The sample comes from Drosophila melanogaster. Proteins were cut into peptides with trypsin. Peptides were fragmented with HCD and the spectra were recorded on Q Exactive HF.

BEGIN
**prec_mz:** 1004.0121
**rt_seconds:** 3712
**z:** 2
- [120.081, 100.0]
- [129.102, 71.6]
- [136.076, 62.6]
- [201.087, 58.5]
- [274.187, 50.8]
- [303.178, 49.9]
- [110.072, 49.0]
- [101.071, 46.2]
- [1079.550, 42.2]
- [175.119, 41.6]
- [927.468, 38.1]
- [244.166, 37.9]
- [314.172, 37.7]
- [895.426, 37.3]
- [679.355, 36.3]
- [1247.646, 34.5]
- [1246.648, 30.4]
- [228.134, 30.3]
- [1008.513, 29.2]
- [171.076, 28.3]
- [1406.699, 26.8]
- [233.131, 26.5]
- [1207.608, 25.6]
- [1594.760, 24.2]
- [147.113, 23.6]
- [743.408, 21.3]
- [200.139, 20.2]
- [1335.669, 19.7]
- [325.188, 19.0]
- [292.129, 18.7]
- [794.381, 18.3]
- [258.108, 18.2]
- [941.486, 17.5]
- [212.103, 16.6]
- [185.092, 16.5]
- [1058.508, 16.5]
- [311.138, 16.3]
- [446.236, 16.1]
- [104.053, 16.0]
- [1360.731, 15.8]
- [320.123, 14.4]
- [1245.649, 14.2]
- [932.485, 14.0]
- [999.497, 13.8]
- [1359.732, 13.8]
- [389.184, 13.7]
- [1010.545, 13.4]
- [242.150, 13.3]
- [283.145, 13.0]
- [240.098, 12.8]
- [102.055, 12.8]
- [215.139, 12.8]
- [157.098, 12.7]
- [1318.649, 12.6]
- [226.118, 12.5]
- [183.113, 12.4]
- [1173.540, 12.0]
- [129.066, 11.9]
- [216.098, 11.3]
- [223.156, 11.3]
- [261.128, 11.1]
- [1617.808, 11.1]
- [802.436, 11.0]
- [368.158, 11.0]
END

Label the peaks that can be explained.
{"imm Q": 101.071, "imm E": 102.055, "imm M": 104.053, "imm F": 120.081, "y1": 175.119, "b2": 201.087, "y3": 303.178, "b3": 314.172, "y6": 679.355, "y7": 794.381, "y8": 895.426, "b10": 999.497, "y9": 1008.513, "y10": 1079.550, "y11": 1207.608, "y12-NH3": 1318.649, "y12": 1335.669, "y13": 1406.699, "y15": 1594.760}

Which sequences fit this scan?
AEIVGMAQQALTDTQFGAR (prob. 90%)